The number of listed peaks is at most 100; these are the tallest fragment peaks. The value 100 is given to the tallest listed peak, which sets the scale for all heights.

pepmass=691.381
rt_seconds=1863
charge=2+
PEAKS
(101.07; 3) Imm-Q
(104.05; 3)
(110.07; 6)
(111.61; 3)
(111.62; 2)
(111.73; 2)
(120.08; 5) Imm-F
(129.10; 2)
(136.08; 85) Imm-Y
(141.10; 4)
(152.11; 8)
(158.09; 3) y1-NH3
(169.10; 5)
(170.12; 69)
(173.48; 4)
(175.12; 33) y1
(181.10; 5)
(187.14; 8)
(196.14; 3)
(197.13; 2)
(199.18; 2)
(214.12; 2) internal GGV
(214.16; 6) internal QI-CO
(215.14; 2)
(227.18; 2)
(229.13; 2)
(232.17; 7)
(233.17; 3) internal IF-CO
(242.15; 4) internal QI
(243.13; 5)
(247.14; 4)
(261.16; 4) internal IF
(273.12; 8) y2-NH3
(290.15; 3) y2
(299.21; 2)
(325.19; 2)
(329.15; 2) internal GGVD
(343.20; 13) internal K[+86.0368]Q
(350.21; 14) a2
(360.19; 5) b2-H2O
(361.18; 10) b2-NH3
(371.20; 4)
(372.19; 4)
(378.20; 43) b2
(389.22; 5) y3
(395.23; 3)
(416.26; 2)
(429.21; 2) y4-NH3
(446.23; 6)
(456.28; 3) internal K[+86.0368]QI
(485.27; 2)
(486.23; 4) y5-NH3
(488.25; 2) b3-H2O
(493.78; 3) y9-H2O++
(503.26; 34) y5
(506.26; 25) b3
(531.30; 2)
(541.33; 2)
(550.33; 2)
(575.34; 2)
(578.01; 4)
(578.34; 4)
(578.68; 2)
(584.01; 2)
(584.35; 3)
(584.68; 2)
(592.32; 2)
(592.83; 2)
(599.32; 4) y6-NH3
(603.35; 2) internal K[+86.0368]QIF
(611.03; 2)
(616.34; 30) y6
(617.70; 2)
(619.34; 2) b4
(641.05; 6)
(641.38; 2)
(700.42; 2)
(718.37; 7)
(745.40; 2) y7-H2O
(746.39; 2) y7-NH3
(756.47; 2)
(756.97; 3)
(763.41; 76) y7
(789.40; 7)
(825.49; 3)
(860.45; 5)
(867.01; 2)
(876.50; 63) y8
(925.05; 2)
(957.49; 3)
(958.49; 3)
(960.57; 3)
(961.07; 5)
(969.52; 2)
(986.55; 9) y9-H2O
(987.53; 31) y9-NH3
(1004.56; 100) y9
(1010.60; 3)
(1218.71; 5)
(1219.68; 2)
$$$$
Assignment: YK[+86.0368]QIFLGGVDR [good]
Elemental formula: C64H100N16O18
Bond coverage: 8 of 10
Observed mass: 1380.747 Da
Stretches of unproven order: Y1-K2

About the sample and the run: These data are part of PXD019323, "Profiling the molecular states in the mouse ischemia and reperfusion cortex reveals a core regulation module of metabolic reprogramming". Taxonomy: Mus musculus. Digestion of the proteins employed trypsin. Instrument = Q Exactive Plus; fragmentation = HCD.